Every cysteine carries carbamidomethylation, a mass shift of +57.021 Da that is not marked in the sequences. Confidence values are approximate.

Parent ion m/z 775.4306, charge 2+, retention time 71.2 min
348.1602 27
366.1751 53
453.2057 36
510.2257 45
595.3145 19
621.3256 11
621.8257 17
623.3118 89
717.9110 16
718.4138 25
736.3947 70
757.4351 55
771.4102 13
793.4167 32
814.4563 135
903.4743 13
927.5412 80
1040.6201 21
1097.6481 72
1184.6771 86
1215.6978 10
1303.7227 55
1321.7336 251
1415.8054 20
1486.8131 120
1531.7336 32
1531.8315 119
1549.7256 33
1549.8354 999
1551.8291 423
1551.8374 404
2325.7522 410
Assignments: 1549.8354 is prec, 1321.7336 is y12, 814.4563 is y7, 623.3118 is b6, 1184.6771 is y11, 927.5412 is y8, 1097.6481 is y10, 736.3947 is b7, 1303.7227 is y12-H2O, 757.4351 is y6, 366.1751 is b3, 510.2257 is b5, 453.2057 is b4, 793.4167 is b8, 718.4138 is y13++ iso1, 1040.6201 is y9, 595.3145 is a6, 717.9110 is y13++, 1215.6978 is b12
Top hit: DIHSGLIGPLLVCR, high, 99%
PTMs: only the fixed ones
Chemical formula: C68H116N20O19S
Monoisotopic mass: 1548.8446 Da
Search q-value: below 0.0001
Neutral mass: 1548.847 Da
Order taken from the database: P9-V12, C13-R14

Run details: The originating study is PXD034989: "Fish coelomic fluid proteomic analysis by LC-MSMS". Peptides were generated by digestion with trypsin. The measurements were made on timsTOF Pro.